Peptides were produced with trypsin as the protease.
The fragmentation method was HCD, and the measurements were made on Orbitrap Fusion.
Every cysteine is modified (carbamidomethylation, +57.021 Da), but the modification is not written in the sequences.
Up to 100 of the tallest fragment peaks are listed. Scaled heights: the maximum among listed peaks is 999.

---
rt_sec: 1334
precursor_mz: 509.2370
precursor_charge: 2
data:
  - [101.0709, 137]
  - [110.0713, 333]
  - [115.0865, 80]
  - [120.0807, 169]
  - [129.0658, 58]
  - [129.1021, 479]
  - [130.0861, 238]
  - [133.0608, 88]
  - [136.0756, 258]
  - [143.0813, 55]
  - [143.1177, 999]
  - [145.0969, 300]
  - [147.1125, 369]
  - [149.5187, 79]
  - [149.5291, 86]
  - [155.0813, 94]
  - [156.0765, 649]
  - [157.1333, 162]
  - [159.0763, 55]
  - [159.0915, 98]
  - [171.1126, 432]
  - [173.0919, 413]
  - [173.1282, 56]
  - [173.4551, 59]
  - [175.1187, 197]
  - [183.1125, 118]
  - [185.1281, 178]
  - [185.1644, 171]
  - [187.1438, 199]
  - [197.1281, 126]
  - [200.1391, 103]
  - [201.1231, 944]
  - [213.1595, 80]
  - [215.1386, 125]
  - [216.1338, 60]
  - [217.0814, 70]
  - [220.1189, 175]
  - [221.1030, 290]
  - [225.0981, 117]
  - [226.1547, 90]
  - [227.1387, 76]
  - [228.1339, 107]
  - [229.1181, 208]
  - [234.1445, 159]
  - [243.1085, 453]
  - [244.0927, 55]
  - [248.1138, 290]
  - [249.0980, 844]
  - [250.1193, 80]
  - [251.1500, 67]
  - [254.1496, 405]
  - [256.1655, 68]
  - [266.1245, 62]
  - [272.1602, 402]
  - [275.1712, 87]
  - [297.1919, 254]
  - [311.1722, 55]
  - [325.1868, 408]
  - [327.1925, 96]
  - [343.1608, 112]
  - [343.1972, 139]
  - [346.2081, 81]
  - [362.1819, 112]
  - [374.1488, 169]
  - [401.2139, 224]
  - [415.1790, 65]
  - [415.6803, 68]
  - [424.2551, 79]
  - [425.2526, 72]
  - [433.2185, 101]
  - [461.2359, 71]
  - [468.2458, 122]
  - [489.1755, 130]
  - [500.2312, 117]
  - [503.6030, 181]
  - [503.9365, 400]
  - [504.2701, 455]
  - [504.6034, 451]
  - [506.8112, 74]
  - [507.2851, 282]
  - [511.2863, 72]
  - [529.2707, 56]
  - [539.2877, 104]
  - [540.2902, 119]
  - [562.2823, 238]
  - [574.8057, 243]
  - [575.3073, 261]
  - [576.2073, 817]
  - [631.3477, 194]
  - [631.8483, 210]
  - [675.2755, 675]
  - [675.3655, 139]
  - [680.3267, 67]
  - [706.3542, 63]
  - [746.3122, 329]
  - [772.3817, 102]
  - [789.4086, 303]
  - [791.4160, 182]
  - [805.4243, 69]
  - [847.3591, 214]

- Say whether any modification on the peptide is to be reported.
  No, none to report.

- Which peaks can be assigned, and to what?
  156.0765,y1+ +H
243.1085,y2+ +S
374.1488,y3+ +M
489.1755,y4+ +D
576.2073,y5+ +S
675.2755,y6+ +V
746.3122,y7+ +A
847.3591,y8+ +T
171.1126,b2+ +GL
272.1602,b3+ +T
343.1972,b4+ +A
225.0981,y2-H2O+
415.1790,y8-H2O++
254.1496,b3-H2O+
325.1868,b4-H2O+
424.2551,b5-H2O+
511.2863,b6-H2O+
143.1177,a2+
500.2312,prec-H2O++
110.0713,imm(H)
415.6803,y8-H2O++ iso1

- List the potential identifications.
  GLTAVSDMSH
Probability correct: 0.99
Alternative assignments: none in contention

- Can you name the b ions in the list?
  b2, b3 and b4.

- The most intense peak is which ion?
  You are looking at a2+ at m/z 143.1177, which corresponds to the first 2 residues (GL), charge 1+, minus CO.

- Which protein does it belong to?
  Ribonucleoside-diphosphate reductase 2 subunit alpha (nrdE, P39452), residues 441 to 450.

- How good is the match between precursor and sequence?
  m/z calculated: 509.2371. Resulting error: -0.2 ppm.